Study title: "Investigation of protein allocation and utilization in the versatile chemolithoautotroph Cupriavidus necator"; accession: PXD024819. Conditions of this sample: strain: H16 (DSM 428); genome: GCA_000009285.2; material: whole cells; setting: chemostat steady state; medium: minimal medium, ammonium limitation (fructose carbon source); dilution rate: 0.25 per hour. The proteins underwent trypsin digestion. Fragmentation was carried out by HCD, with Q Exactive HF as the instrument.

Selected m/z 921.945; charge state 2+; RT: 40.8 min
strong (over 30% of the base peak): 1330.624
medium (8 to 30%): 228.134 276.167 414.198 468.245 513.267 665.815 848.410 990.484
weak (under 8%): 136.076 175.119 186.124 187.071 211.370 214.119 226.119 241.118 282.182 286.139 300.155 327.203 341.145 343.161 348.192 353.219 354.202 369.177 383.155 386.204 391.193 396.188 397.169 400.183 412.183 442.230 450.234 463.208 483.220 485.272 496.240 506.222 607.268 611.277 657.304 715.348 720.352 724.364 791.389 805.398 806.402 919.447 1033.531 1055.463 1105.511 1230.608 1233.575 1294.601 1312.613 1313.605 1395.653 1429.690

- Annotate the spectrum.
  175.119  y1 +R
276.167  y2 +T
391.193  y3 +D
506.222  y4 +D
607.268  y5 +T
720.352  y6 +I
791.389  y7 +A
848.410  y8 +G
919.447  y9 +A
990.484  y10 +A
1105.511  y11 +D
1233.575  y12 +Q
1330.624  y13 +P
665.815  y13 2+
1429.690  y14 +V
715.348  y14 2+
187.071  b2 +AD
300.155  b3 +L
414.198  b4 +N
513.267  b5 +V
1312.613  y13-H2O
1313.605  y13-NH3
657.304  y13-NH3 2+
396.188  b4-H2O
397.169  b4-NH3
496.240  b5-NH3
386.204  a4
485.272  a5
186.124  int NV-CO
214.119  int NV
226.119  int PQ
228.134  int LN
327.203  int LNV
341.145  int PQD
343.161  int DLN
412.183  int PQDA
442.230  int DLNV
483.220  int PQDAA

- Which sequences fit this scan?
  ADLNVPQDAAGAITDDTR
Estimated confidence: very high, 99%